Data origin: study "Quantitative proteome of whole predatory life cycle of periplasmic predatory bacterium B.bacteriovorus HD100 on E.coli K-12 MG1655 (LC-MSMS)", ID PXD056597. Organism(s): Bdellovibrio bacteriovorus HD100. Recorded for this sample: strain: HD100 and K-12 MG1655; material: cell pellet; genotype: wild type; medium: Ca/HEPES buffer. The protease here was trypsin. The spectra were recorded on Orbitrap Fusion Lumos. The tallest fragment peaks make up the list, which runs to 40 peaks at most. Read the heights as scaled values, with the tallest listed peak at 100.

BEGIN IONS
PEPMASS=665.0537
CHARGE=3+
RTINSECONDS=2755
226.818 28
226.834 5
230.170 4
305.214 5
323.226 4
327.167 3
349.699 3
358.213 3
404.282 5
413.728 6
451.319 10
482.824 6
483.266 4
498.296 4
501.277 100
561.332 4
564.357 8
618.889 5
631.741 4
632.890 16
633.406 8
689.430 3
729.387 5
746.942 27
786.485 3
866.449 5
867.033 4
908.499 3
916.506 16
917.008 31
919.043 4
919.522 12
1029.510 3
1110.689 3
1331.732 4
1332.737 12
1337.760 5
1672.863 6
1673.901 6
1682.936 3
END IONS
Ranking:
1. [+304.2071]-VK[+304.2071]QYHIDPSAAR (99%)
Molecular formula: C77[13C]14H147N21[15N]4O24
Source protein: DNA binding HTH domain-containing protein (Bd1238, Q6MNL0)
Position in protein: 127-138
Organism: Bdellovibrio bacteriovorus
Neutral mass: 1992.139 Da
Order not fixed by the main ion series: K2-Q3, P8-R12
Fragment assignments:
mz,ion
305.214,whole tag
327.167,int. PSAA
404.282,b1
482.824,b3²⁺
483.266,y5-H2O
501.277,y5
564.357,b4²⁺
632.890,b5²⁺
689.430,b6²⁺
729.387,y7
746.942,b7²⁺
866.449,y8
1029.510,y9
1110.689,b4-NH3